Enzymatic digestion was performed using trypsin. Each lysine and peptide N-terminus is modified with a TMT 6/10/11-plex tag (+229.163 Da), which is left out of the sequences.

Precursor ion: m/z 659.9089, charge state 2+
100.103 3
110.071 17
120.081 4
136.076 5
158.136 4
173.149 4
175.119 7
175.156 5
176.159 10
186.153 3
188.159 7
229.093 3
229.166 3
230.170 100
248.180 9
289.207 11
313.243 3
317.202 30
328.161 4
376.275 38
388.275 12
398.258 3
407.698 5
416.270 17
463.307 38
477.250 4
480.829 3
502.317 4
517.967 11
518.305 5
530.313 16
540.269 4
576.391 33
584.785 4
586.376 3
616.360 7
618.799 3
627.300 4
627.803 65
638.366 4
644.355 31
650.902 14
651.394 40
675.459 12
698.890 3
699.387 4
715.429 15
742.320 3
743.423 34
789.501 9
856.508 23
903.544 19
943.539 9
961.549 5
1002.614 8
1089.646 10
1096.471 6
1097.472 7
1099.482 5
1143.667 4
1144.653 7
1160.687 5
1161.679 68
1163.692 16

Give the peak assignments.
- 376.28: y_1
- 463.31: y_2
- 576.39: y_3
- 675.46: y_4
- 789.50: y_5
- 903.54: y_6
- 1002.61: y_7
- 317.20: b_1
- 416.27: b_2
- 530.31: b_3
- 644.36: b_4
- 743.42: b_5
- 856.51: b_6
- 943.54: b_7
- 398.26: b_2-H2O
- 289.21: a_1
- 388.28: a_2
- 502.32: a_3
- 616.36: a_4
- 715.43: a_5
- 650.90: precursor-H2O^2
- 651.39: precursor-NH3^2
- 229.09: NN internal
- 328.16: VNN internal
- 230.17: cleaved tag

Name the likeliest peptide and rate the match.
* SVNNVISK (0.99)

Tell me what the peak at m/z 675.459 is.
That peak, m/z 675.459, is y_4: the last 4 residues (VISK), charge 1+.